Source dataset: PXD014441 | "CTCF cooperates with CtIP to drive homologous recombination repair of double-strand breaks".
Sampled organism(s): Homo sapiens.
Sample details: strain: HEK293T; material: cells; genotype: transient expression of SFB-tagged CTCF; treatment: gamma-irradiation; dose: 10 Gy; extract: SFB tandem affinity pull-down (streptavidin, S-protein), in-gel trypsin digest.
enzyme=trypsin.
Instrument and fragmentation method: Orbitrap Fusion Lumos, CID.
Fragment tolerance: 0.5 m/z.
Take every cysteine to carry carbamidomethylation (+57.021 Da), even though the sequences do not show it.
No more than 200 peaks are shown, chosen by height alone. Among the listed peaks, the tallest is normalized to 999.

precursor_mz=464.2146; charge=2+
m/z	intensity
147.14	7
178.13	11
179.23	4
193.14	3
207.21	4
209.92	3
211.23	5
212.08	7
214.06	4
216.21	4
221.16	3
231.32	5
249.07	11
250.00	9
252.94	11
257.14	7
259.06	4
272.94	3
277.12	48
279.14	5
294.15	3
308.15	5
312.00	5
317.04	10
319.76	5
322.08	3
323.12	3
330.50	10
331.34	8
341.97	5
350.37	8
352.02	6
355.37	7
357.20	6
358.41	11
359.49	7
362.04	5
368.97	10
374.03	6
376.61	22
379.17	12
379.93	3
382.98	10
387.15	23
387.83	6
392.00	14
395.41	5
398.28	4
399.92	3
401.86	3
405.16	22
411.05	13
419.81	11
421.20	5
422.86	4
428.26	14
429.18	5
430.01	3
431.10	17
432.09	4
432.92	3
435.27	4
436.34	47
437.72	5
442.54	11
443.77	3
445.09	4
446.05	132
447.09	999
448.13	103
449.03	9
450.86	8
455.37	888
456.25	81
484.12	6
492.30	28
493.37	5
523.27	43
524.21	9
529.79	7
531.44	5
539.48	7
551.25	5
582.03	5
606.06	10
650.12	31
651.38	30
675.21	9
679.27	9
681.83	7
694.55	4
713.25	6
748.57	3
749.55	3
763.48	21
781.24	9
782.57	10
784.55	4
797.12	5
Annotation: 455.37 precursor-H2O^2+, 277.12 b2, 436.34 y4, 523.27 y5, 650.12 b6, 651.38 y6, 492.30 b4, 387.15 b3-H2O, 376.61 y7^2+, 405.16 b3, 763.48 b7-H2O, 524.21 y5 isotope, 493.37 b4 isotope
Putative peptide: (+27.99)-FTQSGTMK (85%)
Chemical formula: C39H62N10O14S | Monoisotopic mass: 926.4168 Da | Error: -2.3 ppm | Matched intensity: 40% | Backbone bonds with an ion: 5 of 7 | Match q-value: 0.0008